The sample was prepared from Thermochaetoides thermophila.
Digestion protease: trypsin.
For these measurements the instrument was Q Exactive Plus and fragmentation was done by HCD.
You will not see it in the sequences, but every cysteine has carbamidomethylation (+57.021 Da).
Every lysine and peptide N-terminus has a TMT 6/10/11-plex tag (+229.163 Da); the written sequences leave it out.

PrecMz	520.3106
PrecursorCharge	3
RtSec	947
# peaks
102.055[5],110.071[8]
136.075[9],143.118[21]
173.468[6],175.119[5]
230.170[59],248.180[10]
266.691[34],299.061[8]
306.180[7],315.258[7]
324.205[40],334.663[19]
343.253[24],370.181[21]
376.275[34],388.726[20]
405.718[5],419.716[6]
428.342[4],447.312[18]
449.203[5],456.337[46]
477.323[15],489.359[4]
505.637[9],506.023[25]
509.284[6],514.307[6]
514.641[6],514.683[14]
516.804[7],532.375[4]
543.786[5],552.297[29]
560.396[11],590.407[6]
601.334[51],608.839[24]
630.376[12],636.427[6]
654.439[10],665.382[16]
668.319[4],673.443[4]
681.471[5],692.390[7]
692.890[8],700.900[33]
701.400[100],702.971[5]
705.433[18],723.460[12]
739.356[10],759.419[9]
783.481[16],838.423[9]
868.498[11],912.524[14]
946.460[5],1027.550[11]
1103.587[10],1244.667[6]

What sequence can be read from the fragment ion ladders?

The neutral mass calculated from the precursor m/z 520.3106 and charge 3+ is 1557.910 Da.

y-ion series, C-terminus onward, starting at 19.018 (water plus a proton):
y1 376.275: +357.257 = K(+229.16)
y2 532.375: +156.100 = R
y? 1103.587: +571.212 = a gap of unknown composition
How far from the last y ion to MH+? 455.33 = tentatively L/I + L/I, after taking off the terminal +229.16

The b-ion series, read from the N-terminus, with a start of 1.007 (one proton):
b1 343.253: +342.246 = L/I with the terminal +229.16
b2 456.337: +113.084 = L/I
b4 654.439: +198.102 = a gap that fits P + T (order open)
b5 783.481: +129.042 = E
b6 912.524: +129.043 = E
b7 1027.550: +115.026 = D
Step from the final b ion to the whole peptide (MH+ - H2O): 513.36 = a gap that fits K(+229.16) + R (order open)

These singly charged ions give only part of the sequence: LL<198.102>EEDRK. Leu and Ile weigh the same, so both are written L.

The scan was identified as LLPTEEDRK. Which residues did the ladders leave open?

PT weighs 198.100, for the gap of 198.102.
Calculated mass 1557.913 Da; observed 1557.910 Da.

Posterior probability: 99%
Fragment annotation:
- y1 +K, 376.275
- y2 +R, 532.375
- y2++, 266.691
- y3++ +D, 324.205
- y4++ +E, 388.726
- y7 +PTE, 1103.587
- y7++, 552.297
- y8++ +L, 608.839
- b1 +L, 343.253
- b2 +L, 456.337
- b4 +PT, 654.439
- b5 +E, 783.481
- b6 +E, 912.524
- b7 +D, 1027.550
- y3-NH3, 630.376
- y4-NH3, 759.419
- y7-NH3++, 543.786
- b4-H2O, 636.427
- a1, 315.258
- a2, 428.342
- precursor-H2O+++, 514.307
- imm(E), 102.055
- cleaved tag, 230.170
- precursor-H2O+++ iso1, 514.641